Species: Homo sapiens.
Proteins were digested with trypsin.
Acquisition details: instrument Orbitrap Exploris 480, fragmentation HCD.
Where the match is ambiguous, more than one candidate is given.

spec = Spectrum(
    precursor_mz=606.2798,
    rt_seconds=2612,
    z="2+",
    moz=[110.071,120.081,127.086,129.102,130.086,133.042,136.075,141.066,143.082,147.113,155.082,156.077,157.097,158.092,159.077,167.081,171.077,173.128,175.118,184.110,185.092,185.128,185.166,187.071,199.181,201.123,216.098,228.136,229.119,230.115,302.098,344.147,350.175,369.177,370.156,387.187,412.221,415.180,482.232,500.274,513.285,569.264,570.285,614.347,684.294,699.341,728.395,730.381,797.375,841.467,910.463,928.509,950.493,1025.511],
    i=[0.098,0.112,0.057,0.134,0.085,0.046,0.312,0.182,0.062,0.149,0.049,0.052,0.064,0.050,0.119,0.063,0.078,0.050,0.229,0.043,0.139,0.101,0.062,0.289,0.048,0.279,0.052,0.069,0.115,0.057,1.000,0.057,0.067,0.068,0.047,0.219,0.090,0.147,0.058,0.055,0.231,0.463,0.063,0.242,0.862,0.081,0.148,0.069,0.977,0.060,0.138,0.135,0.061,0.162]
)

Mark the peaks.
imm Y: 136.08
y1-NH3: 158.09
a2: 159.08
y1: 175.12
b2: 187.07
int(DI-CO): 201.12
int(DI): 229.12
b3: 302.10
int(DDI): 344.15
a4: 387.19
b4: 415.18
y4: 482.23
y5: 569.26
y6: 684.29
y7: 797.38
y8: 910.46

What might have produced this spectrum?
1) ADDIIN[+0.9840]SSGYR [firm]